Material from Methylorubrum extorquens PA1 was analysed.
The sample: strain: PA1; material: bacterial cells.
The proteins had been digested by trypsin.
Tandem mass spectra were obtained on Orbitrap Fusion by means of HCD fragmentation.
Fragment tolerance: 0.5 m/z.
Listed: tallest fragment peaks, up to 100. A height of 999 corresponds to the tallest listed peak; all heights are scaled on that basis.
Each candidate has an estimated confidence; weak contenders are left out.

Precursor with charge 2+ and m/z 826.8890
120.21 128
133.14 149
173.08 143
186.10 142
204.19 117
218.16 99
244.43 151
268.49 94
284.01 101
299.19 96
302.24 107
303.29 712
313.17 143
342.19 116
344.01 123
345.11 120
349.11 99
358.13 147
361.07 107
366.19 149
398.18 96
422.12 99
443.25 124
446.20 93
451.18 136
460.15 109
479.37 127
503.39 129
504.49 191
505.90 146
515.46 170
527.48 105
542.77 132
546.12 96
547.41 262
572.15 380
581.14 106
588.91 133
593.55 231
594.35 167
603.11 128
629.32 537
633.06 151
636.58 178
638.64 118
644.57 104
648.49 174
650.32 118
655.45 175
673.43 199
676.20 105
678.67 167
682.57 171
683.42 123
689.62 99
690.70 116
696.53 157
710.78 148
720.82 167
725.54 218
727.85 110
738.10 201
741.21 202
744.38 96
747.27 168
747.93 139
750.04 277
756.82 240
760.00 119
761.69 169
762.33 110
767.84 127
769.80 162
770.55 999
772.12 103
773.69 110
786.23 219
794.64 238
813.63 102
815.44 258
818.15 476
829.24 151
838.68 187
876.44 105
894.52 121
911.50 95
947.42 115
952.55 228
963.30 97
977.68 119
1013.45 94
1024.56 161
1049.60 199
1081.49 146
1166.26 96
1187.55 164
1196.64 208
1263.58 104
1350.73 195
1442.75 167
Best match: IPFVDEHADNPDQR 0.99
Modified residues: none | Calculated monoisotopic mass: 1651.7590 Da | Intensity explained: 29% | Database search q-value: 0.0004 | Neutral mass: 1651.763 Da | Order taken from the database: P11-D12, Q13-R14
Peak assignments: F immonium (120.21); y2 (303.29); y4 (515.46); y5 (629.32); y11++ (648.49); a6 (673.43); y6 (744.38); y13++ (770.55); y7 (815.44); precursor-H2O++ (818.15); y8 (952.55); b9 (1024.56); y9 (1081.49); y10 (1196.64); b12 (1350.73); y12 (1442.75)